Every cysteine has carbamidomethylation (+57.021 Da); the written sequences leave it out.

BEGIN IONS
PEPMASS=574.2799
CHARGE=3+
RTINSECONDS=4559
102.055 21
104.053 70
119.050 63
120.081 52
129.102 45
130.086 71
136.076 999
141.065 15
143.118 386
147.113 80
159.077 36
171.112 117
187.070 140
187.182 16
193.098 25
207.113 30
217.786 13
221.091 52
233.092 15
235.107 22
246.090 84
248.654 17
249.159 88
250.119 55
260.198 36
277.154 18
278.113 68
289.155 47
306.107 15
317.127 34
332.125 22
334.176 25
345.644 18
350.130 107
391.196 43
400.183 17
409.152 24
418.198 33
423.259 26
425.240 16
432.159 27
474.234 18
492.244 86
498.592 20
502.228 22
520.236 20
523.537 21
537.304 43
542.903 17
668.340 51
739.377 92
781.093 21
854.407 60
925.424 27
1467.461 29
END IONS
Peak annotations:
  136.076 imm(Y)
  143.118 a2
  187.070 internal EG
  171.112 b2
  739.377 y6
  249.159 internal YI-CO
  492.244 a5
  246.090 internal MN
  147.113 y1
  130.086 y1-NH3
  104.053 imm(M)
  278.113 internal NY
  854.407 y7
  250.119 internal NY-CO
  221.091 internal GY
  668.340 y5
  129.102 y1-H2O
  391.196 internal NYL
  537.304 y4
  159.077 internal EG-CO
  260.198 y2
  317.127 internal AMN
  207.113 internal YA-CO
  423.259 y3
  334.176 internal GYI
  193.098 internal GY-CO
  409.152 internal MNY
  502.228 b5-H2O
  235.107 internal YA
  102.055 imm(E)
  520.236 b5
  277.154 internal YI
Top candidate: GLEGYIYADAMNYLK
Reliability: 99%
Theoretical neutral mass: 1719.8178 Da | Error: +0.0 ppm | Intensity explained: 82% | Bond coverage: 9 of 14 | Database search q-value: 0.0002 | Order not fixed by the main ion series: G1-L2, E3-Y5, I6-A8

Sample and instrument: Recorded for this sample: material: cell pellet. Protease for the digest: trypsin. Data were collected on Q Exactive.